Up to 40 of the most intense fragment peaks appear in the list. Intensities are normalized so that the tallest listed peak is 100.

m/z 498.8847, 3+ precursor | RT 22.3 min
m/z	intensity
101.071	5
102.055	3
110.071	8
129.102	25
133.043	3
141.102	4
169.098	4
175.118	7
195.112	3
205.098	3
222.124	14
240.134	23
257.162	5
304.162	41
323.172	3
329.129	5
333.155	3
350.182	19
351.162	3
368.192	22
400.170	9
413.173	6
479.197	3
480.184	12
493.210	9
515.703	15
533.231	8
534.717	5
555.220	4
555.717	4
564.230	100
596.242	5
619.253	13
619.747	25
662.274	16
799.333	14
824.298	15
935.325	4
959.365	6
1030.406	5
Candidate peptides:
* [-17.0265]-QKQPAC[+57.0215]HENDER [0.99]
Formula: C59H91N21O23S; Calculated mass: 1493.6317 Da; Error: +0.4 ppm; Share of listed intensity explained: 85%; Cleavages seen: 9 of 11; Protein: Kappa-casein (CSN3, P07498); Protein positions: 25-36; Organism: Homo sapiens; Stretches of unproven order: Q1-K2, N9-D10
Fragment assignments: 564.230 [y9++], 304.162 [y2], 619.747 [y10-NH3++], 240.134 [b2], 368.192 [b3], 350.182 [b3-H2O], 662.274 [y5], 515.703 [y8++], 222.124 [b2-H2O], 799.333 [y6], 619.253 [y10-H2O++], 480.184 [y7++], 493.210 [parent-NH3+++], 400.170 [y6++], 533.231 [y4], 110.071 [immonium H], 175.118 [y1], 959.365 [y7], 329.129 [internal PAC[+57.0215]], 1030.406 [y8], 101.071 [immonium Q], 596.242 [b10++], 257.162 [internal KQ], 555.717 [y9-NH3++], 555.220 [y9-H2O++], 169.098 [internal PA], 141.102 [internal PA-CO], 133.043 [immonium C(cam)], 351.162 [b3-NH3], 102.055 [immonium E]

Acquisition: Sample: Homo sapiens. The study builds a mass spectrometry based draft of the human proteome from many human tissues, body fluids and cell lines, with the aim of detecting as many proteins as possible, including 'missing proteins'. These runs appear to be the adopted collection in which each sample was split into about 24 fractions, each measured separately. Which fragmentation method? HCD.